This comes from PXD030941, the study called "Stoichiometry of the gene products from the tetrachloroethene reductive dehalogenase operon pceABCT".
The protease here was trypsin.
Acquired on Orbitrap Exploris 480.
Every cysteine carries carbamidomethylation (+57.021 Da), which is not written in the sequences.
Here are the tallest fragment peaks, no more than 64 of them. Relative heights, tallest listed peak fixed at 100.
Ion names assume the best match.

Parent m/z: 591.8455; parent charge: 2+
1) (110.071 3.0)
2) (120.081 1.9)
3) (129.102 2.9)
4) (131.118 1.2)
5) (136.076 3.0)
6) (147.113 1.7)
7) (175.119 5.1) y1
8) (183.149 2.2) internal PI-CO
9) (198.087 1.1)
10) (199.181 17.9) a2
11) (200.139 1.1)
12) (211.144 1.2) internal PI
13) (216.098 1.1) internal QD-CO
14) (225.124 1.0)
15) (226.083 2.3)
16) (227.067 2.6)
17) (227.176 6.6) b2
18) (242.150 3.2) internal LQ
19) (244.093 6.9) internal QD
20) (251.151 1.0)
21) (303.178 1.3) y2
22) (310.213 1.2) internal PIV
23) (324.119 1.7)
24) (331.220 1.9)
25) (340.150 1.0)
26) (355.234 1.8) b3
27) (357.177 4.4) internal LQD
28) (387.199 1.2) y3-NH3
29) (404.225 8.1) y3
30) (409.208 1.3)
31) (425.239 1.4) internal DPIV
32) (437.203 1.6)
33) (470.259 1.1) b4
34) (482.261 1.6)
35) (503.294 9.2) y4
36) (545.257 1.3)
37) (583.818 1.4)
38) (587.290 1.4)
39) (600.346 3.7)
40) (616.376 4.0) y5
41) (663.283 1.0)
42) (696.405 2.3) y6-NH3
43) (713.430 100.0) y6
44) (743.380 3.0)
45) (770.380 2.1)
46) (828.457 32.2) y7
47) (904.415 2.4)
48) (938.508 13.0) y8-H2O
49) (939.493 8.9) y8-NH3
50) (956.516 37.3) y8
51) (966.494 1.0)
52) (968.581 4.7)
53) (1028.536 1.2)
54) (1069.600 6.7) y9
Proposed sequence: ILQDPIVTQR (almost certain)
Modifications: none; Elemental formula: C52H91N15O16; Mass error: -0.3 ppm; Intensity explained: 83%; Bond coverage: 9 of 9; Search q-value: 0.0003; Measured neutral mass: 1181.676 Da; Order not fixed by the main ion series: none